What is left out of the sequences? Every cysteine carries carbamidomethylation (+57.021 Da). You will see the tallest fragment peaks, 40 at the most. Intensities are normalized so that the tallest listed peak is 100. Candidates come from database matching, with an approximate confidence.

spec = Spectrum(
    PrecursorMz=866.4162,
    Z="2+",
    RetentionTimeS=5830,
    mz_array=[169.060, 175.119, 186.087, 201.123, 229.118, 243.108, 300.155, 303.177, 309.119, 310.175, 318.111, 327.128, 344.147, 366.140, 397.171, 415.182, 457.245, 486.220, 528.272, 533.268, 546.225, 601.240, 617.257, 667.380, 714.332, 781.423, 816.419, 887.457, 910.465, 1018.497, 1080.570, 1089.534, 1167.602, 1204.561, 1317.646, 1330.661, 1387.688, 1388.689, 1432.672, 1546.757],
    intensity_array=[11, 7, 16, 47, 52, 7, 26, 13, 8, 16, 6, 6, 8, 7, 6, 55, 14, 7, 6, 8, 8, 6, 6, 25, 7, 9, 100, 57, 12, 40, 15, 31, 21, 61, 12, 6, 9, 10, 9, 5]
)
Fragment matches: 175.12 (y1), 303.18 (y3), 533.27 (y5), 816.42 (y8), 887.46 (y9), 1018.50 (y10), 1089.53 (y11), 1204.56 (y12), 1317.65 (y13), 1432.67 (y14), 229.12 (b2), 300.16 (b3), 415.18 (b4), 714.33 (b7), 397.17 (b4-H2O), 201.12 (a2), 318.11 (internal-DAM), 344.15 (internal-DID)
Best hit: DLADIDAMAPSVTEGAR
Confidence: secure
Also possible: none found
Mods: none | Chemical formula: C71H118N20O28S | Intensity explained: 70% | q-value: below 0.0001 | Residues the ladder does not order: D1-L2, P10-V12, T13-E14, G15-A16

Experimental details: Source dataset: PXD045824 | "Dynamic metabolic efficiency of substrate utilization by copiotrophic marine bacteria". Species in the dataset: Alteromonas macleodii and Ruegeria pomeroyi DSS-3. The sample: strain: DSS-3; material: cells; medium: acetate. The enzyme used for digestion was trypsin. The mass spectrometer used for acquisition was Orbitrap Fusion.